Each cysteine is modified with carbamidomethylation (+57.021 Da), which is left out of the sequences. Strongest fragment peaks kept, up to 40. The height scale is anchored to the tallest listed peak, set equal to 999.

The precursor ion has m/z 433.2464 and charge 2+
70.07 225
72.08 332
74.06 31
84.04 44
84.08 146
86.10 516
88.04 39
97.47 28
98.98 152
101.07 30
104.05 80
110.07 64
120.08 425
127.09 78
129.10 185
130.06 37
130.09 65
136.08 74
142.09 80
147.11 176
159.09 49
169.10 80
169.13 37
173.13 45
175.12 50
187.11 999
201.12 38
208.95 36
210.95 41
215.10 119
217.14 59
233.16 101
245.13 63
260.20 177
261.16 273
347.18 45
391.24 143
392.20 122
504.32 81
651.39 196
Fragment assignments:
| m/z | ion |
|---|---|
| 72.08 | V immonium |
| 84.08 | K-NH3 immonium |
| 86.10 | L/I immonium |
| 88.04 | a1 |
| 104.05 | M immonium |
| 120.08 | F immonium |
| 129.10 | y1-H2O |
| 130.09 | y1-NH3 |
| 147.11 | y1 |
| 187.11 | a2 |
| 215.10 | b2 |
| 217.14 | internal-LM-CO |
| 233.16 | internal-FL-CO |
| 245.13 | internal-LM |
| 260.20 | y2 |
| 261.16 | internal-FL |
| 391.24 | y3 |
| 392.20 | internal-FLM |
| 504.32 | y4 |
| 651.39 | y5 |
Match: DVFLMLK [99%]
Mods: none
Calculated mass: 864.4779 Da
Cleavages seen: 5 of 6
Protein: Kinesin-like protein KIF2A (Kif2a, P28740)
Residues: 344-350
Species: Mus musculus
Observed mass: 864.478 Da

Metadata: In terms of species, the sample is from Mus musculus. The sample: genotype: wild type. Protease used: trypsin. Instrument: Q Exactive Plus; fragmentation: HCD.